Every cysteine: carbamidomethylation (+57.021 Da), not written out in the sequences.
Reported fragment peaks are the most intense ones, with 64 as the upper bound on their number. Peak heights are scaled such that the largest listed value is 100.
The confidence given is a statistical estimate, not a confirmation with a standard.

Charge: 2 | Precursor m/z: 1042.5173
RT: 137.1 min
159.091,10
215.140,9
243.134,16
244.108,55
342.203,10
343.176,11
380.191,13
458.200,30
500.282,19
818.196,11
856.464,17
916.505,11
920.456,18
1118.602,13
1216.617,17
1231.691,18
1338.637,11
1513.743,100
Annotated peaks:
500.282: y4
856.464: y7 +GIW
1216.617: y10 +TCV
1513.743: y13 +PAE
244.108: b2 +GW
343.176: b3 +V
458.200: b4 +D
159.091: immonium W
Best candidate: GWVDIPAETCVGIWPVER, probability 90%
Formula: C95H142N24O27S; Calculated mass: 2083.0197 Da; Cleavages seen: 7 of 17; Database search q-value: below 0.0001; Species: Caenorhabditis elegans; Neutral mass: 2083.020 Da; Order taken from the database: G1-W2, P6-E8, T9-V11, G12-W14, P15-R18

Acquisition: Species of origin: Caenorhabditis elegans. The sample: material: whole animals, neuronal proteins labelled by TurboID; genotype: pan-neuronal pkc-1(A160E) gain of function; pan-neuronal TurboID; time: young adult; extract: streptavidin-enriched proteins, total peptides. The peptides come from proteins digested with trypsin. Data were collected with HCD fragmentation on Q Exactive HF.